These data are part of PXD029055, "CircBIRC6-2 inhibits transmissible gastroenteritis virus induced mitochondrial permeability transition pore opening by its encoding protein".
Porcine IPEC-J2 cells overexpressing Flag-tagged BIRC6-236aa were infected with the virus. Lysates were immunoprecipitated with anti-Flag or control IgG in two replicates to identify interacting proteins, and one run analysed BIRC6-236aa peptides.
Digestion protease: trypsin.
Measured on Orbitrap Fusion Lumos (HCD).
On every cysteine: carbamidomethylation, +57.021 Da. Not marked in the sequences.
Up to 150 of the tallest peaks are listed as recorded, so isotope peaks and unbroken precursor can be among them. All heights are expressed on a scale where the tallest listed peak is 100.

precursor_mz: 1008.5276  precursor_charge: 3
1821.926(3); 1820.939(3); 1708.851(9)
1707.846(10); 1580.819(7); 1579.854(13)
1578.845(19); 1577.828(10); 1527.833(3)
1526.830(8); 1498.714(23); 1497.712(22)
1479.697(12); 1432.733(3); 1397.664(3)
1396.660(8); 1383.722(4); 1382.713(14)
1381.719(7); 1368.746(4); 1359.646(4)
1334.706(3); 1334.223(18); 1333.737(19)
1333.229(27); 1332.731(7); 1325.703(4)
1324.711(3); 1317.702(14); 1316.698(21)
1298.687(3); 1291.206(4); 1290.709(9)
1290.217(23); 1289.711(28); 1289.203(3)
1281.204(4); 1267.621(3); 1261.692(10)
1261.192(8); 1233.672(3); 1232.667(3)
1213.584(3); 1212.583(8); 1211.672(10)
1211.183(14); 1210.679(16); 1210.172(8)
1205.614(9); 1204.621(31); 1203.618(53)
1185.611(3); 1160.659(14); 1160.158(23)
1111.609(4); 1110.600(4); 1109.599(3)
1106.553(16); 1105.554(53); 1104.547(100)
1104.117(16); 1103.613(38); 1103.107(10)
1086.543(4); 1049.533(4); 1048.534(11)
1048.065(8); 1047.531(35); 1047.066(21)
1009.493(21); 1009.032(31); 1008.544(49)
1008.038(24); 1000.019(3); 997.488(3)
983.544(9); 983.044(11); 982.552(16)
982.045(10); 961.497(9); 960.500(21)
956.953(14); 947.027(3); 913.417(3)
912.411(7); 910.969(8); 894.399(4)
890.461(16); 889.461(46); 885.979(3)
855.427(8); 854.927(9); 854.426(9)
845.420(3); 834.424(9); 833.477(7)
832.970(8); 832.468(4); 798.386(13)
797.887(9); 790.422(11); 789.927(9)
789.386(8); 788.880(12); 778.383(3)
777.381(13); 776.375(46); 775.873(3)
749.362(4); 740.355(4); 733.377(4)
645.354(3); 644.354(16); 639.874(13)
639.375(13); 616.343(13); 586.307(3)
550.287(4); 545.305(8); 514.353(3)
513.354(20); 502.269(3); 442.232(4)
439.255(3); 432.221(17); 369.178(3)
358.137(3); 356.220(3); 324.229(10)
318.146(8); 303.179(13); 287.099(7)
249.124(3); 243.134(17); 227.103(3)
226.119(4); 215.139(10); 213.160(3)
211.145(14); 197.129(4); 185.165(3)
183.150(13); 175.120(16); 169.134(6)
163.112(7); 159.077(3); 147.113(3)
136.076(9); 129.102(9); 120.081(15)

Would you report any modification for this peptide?
No, nothing to report.

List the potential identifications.
ELLTEFGYKGEETPIIVGSALCALEQR (confidence 99%)

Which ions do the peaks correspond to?
175.120 (y1); 303.179 (y2); 432.221 (y3); 545.305 (y4); 616.343 (y5); 776.375 (y6); 889.461 (y7); 960.500 (y8); 1047.531 (y9); 1104.547 (y10); 1203.618 (y11); 1316.698 (y12); 1526.830 (y14); 243.134 (b2); 356.220 (b3); 586.307 (b5); 733.377 (b6); 1267.621 (b11); 1396.660 (b12); 1497.712 (b13); 749.362 (b13^2+); 797.887 (b14^2+); 1707.846 (b15); 854.426 (b15^2+); 1820.939 (b16); 910.969 (b16^2+); 1086.543 (y10-H2O); 1185.611 (y11-H2O); 1298.687 (y12-H2O); 1382.713 (y25-NH3^2+); 439.255 (b4-H2O); 1479.697 (b13-H2O); 740.355 (b13-H2O^2+); 788.880 (b14-H2O^2+); 845.420 (b15-H2O^2+); 215.139 (a2); 159.077 (SA internal); 183.150 (PI-CO internal); 185.165 (IV-CO internal); 211.145 (PI internal); 213.160 (IV internal); 324.229 (PII internal); 442.232 (ALEQ internal); 120.081 (imm. F); 136.076 (imm. Y); 777.381 (y6 13C); 778.383 (y6 13C2); 789.386 (b14-H2O^2+ 13C); 798.386 (b14^2+ 13C); 854.927 (b15^2+ 13C); 855.427 (b15^2+ 13C2); 890.461 (y7 13C); 961.497 (y8 13C); 1048.534 (y9 13C); 1049.533 (y9 13C2); 1105.554 (y10 13C); 1106.553 (y10 13C2); 1204.621 (y11 13C); 1317.702 (y12 13C); 1397.664 (b12 13C); 1498.714 (b13 13C); 1527.833 (y14 13C); 1708.851 (b15 13C)

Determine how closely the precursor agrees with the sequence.
theoretical_mz=1008.5180; error=+9.5 ppm.